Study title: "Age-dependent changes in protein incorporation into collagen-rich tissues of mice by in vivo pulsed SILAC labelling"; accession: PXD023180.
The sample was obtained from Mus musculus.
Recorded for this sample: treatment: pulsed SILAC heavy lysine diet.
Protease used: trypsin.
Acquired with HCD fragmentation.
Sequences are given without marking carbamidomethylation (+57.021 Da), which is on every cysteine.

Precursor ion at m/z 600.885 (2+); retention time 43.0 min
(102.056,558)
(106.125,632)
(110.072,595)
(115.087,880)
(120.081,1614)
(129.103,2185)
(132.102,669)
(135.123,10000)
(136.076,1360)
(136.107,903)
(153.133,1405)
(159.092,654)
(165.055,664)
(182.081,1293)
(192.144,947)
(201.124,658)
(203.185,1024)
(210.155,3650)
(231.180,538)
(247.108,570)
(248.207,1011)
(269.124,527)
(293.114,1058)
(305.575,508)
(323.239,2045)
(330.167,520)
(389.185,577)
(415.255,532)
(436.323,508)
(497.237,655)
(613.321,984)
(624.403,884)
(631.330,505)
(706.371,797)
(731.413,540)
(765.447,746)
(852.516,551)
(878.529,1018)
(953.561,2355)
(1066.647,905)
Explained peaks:
153.13  y1 +K[Label:13C(6)]
210.16  y2 +G
323.24  y3 +I
436.32  y4 +I
624.40  y6 +ST
852.52  y8 +DI
953.56  y9 +T
1066.65  y10 +L
248.21  b2 +K[Label:13C(6)]L
765.45  b7
878.53  b8 +I
135.12  y1-H2O
136.11  y1-NH3
192.14  y2-H2O
231.18  b2-NH3
330.17  internal-LTD
415.26  internal-ISTI
Leading candidate: K[Label:13C(6)]LTDISTIIGK[Label:13C(6)]
Confidence: 0.99
Runners-up: -
Modifications: a heavy SILAC label on K1 and a heavy SILAC label on K11
Formula: C41[13C]12H97N13O17
Explained intensity: 59%
Cleavages seen: 8 of 10
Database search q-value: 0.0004
From protein: Titin (Ttn, A2ASS6)
Measured neutral mass: 1199.755 Da